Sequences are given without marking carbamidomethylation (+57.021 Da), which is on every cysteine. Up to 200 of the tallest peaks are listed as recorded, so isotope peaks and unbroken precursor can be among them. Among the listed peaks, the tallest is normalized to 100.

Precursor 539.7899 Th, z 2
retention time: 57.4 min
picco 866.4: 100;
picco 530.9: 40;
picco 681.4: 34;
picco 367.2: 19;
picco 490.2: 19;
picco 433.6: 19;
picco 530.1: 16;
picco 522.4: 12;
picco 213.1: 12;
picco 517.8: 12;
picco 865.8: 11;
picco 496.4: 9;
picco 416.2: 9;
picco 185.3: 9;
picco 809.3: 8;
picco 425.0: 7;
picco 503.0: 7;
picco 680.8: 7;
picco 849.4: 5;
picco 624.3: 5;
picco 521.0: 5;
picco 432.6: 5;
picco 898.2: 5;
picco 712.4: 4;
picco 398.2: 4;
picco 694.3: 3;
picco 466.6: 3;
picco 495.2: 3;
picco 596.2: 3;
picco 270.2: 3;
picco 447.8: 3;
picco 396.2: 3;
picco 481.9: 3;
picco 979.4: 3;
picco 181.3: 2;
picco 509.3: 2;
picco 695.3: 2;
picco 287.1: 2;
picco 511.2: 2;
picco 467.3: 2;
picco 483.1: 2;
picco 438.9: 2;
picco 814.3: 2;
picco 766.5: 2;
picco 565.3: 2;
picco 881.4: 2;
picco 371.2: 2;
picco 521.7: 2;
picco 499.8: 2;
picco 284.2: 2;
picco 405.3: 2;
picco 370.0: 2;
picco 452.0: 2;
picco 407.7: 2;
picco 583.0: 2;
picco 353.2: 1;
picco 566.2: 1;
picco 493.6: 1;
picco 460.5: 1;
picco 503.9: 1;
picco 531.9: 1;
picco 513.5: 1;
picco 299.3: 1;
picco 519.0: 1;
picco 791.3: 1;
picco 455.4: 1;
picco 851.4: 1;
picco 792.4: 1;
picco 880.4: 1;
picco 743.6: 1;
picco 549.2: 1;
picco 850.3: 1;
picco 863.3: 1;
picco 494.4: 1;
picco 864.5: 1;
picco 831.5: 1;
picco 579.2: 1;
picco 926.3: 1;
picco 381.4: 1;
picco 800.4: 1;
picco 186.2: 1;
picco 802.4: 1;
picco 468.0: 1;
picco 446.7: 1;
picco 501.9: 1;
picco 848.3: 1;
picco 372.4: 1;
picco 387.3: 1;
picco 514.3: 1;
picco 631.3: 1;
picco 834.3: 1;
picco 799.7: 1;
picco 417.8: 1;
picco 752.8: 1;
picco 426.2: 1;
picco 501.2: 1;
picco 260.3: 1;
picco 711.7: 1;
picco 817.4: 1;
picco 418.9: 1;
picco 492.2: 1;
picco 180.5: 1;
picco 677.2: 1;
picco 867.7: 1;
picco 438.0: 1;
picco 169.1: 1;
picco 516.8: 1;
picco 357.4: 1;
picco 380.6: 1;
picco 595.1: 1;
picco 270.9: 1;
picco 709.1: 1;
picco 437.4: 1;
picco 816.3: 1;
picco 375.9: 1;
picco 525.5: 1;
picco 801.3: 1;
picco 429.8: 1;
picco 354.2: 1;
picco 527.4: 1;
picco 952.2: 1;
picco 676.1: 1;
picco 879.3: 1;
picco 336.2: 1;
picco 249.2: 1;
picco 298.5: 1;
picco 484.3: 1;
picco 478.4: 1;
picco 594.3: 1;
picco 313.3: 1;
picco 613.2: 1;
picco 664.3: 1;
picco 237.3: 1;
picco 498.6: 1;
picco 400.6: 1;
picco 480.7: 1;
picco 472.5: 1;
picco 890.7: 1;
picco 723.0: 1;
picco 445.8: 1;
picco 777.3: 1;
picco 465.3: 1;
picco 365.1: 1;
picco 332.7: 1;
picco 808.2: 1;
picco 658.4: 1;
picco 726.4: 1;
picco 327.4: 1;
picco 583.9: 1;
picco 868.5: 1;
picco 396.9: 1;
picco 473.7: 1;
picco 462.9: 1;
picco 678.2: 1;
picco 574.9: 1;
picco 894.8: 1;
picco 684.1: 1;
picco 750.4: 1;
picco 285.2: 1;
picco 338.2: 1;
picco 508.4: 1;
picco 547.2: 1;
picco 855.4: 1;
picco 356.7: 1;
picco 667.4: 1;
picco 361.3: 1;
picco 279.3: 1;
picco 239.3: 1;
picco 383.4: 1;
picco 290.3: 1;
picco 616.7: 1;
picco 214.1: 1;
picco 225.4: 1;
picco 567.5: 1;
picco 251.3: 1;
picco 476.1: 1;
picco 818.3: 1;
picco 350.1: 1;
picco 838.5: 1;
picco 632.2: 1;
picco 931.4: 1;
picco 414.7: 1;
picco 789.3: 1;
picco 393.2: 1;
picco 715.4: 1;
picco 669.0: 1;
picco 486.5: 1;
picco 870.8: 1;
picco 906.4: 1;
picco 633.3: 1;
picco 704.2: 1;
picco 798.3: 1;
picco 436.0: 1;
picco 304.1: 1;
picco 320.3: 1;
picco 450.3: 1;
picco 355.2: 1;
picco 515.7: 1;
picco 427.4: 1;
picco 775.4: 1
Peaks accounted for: y2 +WR(+6.02) 367.2; y3 +E 496.4; y4 +Q 624.3; y5 +G 681.4; y6 +Q 809.3; y7 +G 866.4; y7²⁺ 433.6; y8 +L 979.4; y8²⁺ 490.2; b2 +VL 213.1; b3 +G 270.2; b4 +Q 398.2; b7 +GQE 712.4; y7-NH3 849.4; b7-H2O 694.3; a2 185.3; precursor-H2O²⁺ 530.9; y7-NH3 M+1 850.3
Call: VLGQGQEWR(+6.02)
Estimated confidence: almost certain
Molecular formula: C41[13C]6H73N15O14
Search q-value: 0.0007
Protein: Procollagen-lysine,2-oxoglutarate 5-dioxygenase 2 (Plod2, Q9R0B9)
Location: 68-76
Residues the ladder does not order: W8-R9

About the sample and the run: Organism: Mus musculus. Cleaved with trypsin. Instrument: LTQ Orbitrap. Fragments were measured at unit resolution, so match them within 0.5 m/z.